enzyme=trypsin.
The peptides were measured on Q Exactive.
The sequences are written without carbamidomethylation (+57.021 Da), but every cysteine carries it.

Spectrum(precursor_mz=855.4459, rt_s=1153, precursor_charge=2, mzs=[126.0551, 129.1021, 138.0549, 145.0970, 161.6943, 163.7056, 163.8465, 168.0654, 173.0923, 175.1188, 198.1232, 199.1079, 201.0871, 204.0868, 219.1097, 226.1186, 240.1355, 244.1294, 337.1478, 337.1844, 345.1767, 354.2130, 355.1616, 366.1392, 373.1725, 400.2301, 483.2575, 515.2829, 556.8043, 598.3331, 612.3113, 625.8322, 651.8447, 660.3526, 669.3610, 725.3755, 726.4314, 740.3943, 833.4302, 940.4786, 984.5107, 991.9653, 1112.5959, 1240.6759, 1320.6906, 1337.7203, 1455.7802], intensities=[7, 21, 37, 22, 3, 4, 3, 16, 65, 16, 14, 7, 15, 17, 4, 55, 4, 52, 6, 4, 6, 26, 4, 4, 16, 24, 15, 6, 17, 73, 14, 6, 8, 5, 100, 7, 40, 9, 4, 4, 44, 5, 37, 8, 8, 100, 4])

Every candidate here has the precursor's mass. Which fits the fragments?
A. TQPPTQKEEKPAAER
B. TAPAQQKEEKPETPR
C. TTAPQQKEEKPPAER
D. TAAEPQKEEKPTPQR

TAAEPQKEEKPTPQR, option D. Per candidate, the matched b and y ions number 1 for A, 2 for B, 1 for C and 13 for D.

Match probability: 99%
Fragment ions: a2 at 145.0970; b2 at 173.0923; y1 at 175.1188; int(PT) at 199.1079; int(AE) at 201.0871; b3-H2O at 226.1186; b3 at 244.1294; a4 at 345.1767; int(PQK) at 354.2130; b4-H2O at 355.1616; b4 at 373.1725; y3 at 400.2301; int(EPQK) at 483.2575; int(KEEK) at 515.2829; y9^2 at 556.8043; y5 at 598.3331; y11-H2O^2 at 660.3526; y11^2 at 669.3610; y12-NH3^2 at 725.3755; y6 at 726.4314; int(PQKEEK) at 740.3943; y8 at 984.5107; y9 at 1112.5959; y10 at 1240.6759; y11-NH3 at 1320.6906; y11 at 1337.7203